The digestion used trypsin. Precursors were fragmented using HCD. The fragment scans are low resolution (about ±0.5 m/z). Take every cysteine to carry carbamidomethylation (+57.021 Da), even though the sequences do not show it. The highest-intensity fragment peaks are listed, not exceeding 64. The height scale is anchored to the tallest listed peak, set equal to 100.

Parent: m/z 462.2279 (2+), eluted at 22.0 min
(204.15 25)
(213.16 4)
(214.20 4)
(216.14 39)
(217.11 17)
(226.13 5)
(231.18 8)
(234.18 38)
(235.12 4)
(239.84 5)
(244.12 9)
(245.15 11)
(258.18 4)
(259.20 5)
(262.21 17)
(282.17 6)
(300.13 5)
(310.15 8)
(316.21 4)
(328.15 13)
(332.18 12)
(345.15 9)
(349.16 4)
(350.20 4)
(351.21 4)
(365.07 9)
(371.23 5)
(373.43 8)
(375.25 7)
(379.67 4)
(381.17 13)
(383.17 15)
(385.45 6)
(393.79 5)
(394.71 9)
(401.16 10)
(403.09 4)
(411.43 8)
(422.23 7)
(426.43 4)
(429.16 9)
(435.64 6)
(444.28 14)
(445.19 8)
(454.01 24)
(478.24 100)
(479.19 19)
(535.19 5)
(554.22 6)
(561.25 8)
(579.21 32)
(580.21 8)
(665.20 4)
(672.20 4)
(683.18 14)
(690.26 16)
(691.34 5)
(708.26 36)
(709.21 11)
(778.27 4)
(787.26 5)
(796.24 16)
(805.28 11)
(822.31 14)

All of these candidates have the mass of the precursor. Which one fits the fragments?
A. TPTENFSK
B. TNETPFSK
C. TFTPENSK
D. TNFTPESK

B
The number of matched b and y ions is 7 for A, 11 for B, 5 for C and 7 for D.

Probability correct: 99%
Assignments:
  216.14 b2
  234.18 y2
  328.15 b3-NH3
  345.15 b3
  381.17 y3
  429.16 b4-NH3
  478.24 y4
  479.19 y4+i
  561.25 y5-H2O
  579.21 y5
  580.21 y5+i
  672.20 b6-H2O
  690.26 b6
  708.26 y6
  709.21 y6+i
  822.31 y7